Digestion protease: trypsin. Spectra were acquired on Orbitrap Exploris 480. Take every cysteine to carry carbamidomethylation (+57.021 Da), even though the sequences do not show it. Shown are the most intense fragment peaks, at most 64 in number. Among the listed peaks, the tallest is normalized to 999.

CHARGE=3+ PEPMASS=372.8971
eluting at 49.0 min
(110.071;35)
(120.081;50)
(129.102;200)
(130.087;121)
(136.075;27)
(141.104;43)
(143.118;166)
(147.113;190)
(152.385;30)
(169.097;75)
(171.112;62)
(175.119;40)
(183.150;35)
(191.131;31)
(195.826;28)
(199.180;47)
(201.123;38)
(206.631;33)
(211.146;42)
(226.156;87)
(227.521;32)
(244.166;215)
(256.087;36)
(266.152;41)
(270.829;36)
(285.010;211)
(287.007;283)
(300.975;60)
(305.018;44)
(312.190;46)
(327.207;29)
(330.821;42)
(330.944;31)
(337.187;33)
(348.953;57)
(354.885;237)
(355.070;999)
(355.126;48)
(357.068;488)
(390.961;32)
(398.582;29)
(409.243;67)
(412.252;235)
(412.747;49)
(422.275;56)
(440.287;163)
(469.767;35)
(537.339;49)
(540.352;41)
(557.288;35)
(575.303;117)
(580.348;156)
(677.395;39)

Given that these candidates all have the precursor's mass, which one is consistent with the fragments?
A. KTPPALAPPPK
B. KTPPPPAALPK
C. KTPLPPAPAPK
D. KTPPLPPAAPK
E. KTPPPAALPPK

KTPLPPAPAPK, choice C. The number of matched b and y ions is 4 for A, 3 for B, 9 for C, 5 for D and 4 for E.

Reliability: near certain, 99%
Ions assigned:
m/z 129.102: y1-H2O
m/z 130.087: y1-NH3
m/z 147.113: y1
m/z 206.631: y4^2
m/z 226.156: y2-H2O
m/z 244.166: y2
m/z 266.152: internal-PPA
m/z 312.190: internal-TPL
m/z 327.207: b3
m/z 337.187: internal-PAPA
m/z 409.243: internal-TPLP
m/z 412.252: y4
m/z 422.275: b4-H2O
m/z 440.287: b4
m/z 537.339: b5
m/z 580.348: y6
m/z 677.395: y7